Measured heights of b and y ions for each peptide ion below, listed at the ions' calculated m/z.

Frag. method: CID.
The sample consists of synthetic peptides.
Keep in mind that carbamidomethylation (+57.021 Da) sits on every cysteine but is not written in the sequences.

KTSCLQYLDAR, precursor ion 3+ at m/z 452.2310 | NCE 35
159.095 1 b3++
175.119 1 y1
181.095 1 y3++
230.150 3 b2
237.637 11 y4++
239.110 1 b4++
246.156 14 y2
295.652 15 b5++
317.182 2 b3
319.169 39 y5++
359.681 80 b6++
361.183 64 y3
383.198 12 y6++
439.740 4 y7++
441.213 36 b7++
474.267 60 y4
477.213 21 b4
497.755 23 b8++
519.755 1 y8++
555.268 9 b9++
563.271 4 y9++
590.297 34 b5
613.795 2 y10++
637.330 100 y5
718.355 28 b6
765.389 7 y6
878.473 1 y7
881.419 8 b7
994.503 1 b8

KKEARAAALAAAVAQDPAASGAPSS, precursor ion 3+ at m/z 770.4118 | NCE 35
229.142 1 b4++
257.197 1 b2
290.135 12 y3
307.193 1 b5++
361.172 1 y4
378.230 1 b7++
386.240 1 b3
413.748 1 b8++
418.193 1 y5
457.277 1 b4
470.290 2 b9++
505.225 4 y6
541.327 4 b11++
576.846 7 b12++
613.378 2 b5
626.380 13 b13++
647.299 1 y8
661.899 5 b14++
684.415 1 b6
725.928 7 b15++
744.352 9 y9
755.452 1 b7
783.442 18 b16++
826.489 1 b8
831.968 1 b17++
859.379 2 y10
867.487 4 b18++
903.005 10 b19++
926.979 1 y21++
939.573 1 b9
946.521 5 b20++
962.498 1 y22++
975.032 6 b21++
987.438 1 y11
1010.550 100 b22++
1010.611 100 b10
1058.475 4 y12
1081.648 1 b11
1091.067 1 y24++
1102.593 1 b24++
1152.685 1 b12
1157.543 1 y13
1228.580 1 y14
1251.753 1 b13
1299.618 1 y15
1322.790 1 b14
1370.655 1 y16
1483.739 1 y17
1554.776 1 y18
1565.876 1 b16

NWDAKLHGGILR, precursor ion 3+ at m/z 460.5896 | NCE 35
175.119 6 y1
201.147 1 y3++
258.169 1 y5++
288.203 2 y2
301.130 13 b2
308.148 1 b5++
326.698 7 y6++
364.690 1 b6++
383.240 6 y7++
401.287 3 y3
416.156 5 b3
433.219 5 b7++
447.288 7 y8++
458.309 1 y4
482.806 17 y9++
487.194 2 b4
490.241 1 b9++
515.330 16 y5
540.320 100 y10++
546.783 1 b10++
603.325 2 b11++
615.289 1 b5
633.359 20 y11++
652.389 5 y6
728.373 1 b6
765.473 3 y7
865.432 1 b7
893.568 1 y8
922.453 1 b8
964.605 1 y9
979.474 1 b9
1079.632 1 y10

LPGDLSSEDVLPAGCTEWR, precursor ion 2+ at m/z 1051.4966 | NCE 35
361.198 2 y2
383.193 2 b4
490.241 1 y3
496.277 1 b5
583.309 1 b6
591.289 1 y4
652.309 1 y11++
670.341 1 b7
716.830 1 y12++
751.319 2 y5
760.346 1 y13++
799.383 2 b8
808.341 6 y6
860.404 1 y15++
879.378 2 y7
914.410 8 b9
946.428 1 y17++
976.431 100 y8
994.955 14 y18++
1013.479 17 b10
1089.515 25 y9
1126.563 23 b11
1188.583 10 y10
1223.615 1 b12
1294.652 2 b13
1303.610 8 y11
1351.674 1 b14
1432.653 4 y12
1511.705 1 b15
1519.685 6 y13
1606.717 8 y14
1612.752 1 b16
1719.801 3 y15
1741.795 2 b17
1834.828 1 y16
1891.849 2 y17
1927.874 2 b18

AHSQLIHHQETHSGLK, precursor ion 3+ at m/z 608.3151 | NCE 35
209.103 10 b2
260.197 2 y2
269.143 1 b5++
296.135 1 b3
317.218 1 y3
386.203 1 y7++
394.214 1 b7++
404.250 2 y4
424.194 1 b4
450.233 1 y8++
462.744 2 b8++
518.762 14 y9++
526.773 4 b9++
537.278 3 b5
541.309 1 y5
587.292 9 y10++
591.294 7 b10++
642.357 3 y6
643.834 5 y11++
650.362 3 b6
700.376 2 y12++
710.347 2 b12++
764.405 15 y13++
771.400 4 y7
782.374 2 b14++
787.421 4 b7
807.921 100 y14++
838.916 9 b15++
899.458 4 y8
924.480 1 b8
1036.517 1 y9
1052.538 1 b9
1173.576 1 y10
1399.744 1 y12

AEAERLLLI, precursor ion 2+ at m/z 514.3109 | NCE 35
201.087 10 b2
245.186 44 y2
272.124 2 b3
279.138 2 b5++
314.231 1 y5++
335.680 1 b6++
358.270 3 y3
392.222 21 b7++
401.167 7 b4
414.271 5 y7++
448.764 96 b8++
471.354 4 y4
478.792 3 y8++
557.268 3 b5
627.455 4 y5
670.352 9 b6
756.498 4 y6
783.436 100 b7
827.535 24 y7
896.520 37 b8

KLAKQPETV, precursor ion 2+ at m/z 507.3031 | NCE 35
219.134 25 y2
221.163 1 b4++
242.186 13 b2
285.192 1 b5++
313.223 14 b3
333.719 1 b6++
348.177 7 y3
351.195 1 y6++
398.240 25 b7++
441.318 62 b4
443.256 6 y8++
445.229 64 y4
448.764 81 b8++
569.377 28 b5
573.288 14 y5
666.430 3 b6
701.383 19 y6
772.420 100 y7
795.472 38 b7
885.504 100 y8
896.520 4 b8

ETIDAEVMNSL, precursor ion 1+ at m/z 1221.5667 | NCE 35
459.209 1 b4
464.217 1 y4
530.246 1 b5
563.286 12 y5
659.288 17 b6
692.328 6 y6
758.357 45 b7
763.365 3 y7
878.392 9 y8
889.397 34 b8
991.477 10 y9
1003.440 29 b9
1090.472 100 b10
1092.524 1 y10

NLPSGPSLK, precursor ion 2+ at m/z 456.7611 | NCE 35
147.113 2 y1
228.134 28 b2
251.155 1 y5++
260.197 4 y2
325.187 1 b3
343.198 25 y7++
347.229 1 y3
399.740 4 y8++
412.219 1 b4
444.282 1 y4
469.241 1 b5
501.303 1 y5
566.293 1 b6
588.335 1 y6
653.325 1 b7
685.388 100 y7
766.409 2 b8
798.472 1 y8

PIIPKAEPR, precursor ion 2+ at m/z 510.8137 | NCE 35
175.119 6 y1
211.144 33 b2
272.172 61 y2
275.192 1 b5++
300.677 1 y5++
324.228 22 b3
349.203 6 y6++
375.231 2 b7++
401.214 13 y3
405.745 28 y7++
421.281 2 b4
462.287 19 y8++
472.251 5 y4
549.376 1 b5
600.346 3 y5
620.413 1 b6
697.399 100 y6
749.456 64 b7
810.483 10 y7
846.508 2 b8
923.567 1 y8